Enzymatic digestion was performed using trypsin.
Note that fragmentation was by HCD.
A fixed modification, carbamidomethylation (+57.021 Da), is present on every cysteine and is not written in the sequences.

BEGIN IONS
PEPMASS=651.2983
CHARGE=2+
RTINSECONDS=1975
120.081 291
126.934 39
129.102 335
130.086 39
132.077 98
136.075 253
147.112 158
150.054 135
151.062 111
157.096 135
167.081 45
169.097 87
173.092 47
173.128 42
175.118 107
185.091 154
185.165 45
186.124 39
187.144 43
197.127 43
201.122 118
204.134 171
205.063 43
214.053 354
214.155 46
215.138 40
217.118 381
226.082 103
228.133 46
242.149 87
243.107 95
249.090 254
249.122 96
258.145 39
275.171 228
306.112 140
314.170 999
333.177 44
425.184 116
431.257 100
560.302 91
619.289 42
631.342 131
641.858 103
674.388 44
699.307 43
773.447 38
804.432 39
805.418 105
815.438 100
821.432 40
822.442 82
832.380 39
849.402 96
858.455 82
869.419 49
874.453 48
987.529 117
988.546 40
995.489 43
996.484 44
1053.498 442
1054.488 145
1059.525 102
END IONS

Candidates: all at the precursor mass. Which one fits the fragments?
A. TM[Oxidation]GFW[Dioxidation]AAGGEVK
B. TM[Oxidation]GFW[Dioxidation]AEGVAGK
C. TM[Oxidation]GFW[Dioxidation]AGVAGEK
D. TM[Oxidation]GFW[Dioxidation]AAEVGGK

Candidate B.

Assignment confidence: 90%
Fragment matches: y10 1053.498, y1-H2O 129.102, imm. F 120.081, b2 249.090, y3 275.171, y2 204.134, y1 147.112, b2-CH4SO 185.091, b3 306.112, y7 631.342, y5 431.257, y8 849.402, y6 560.302, int. GVA 228.133, y9 996.484, y2-H2O 186.124, y8-NH3 832.380, y3-NH3 258.145, y1-NH3 130.086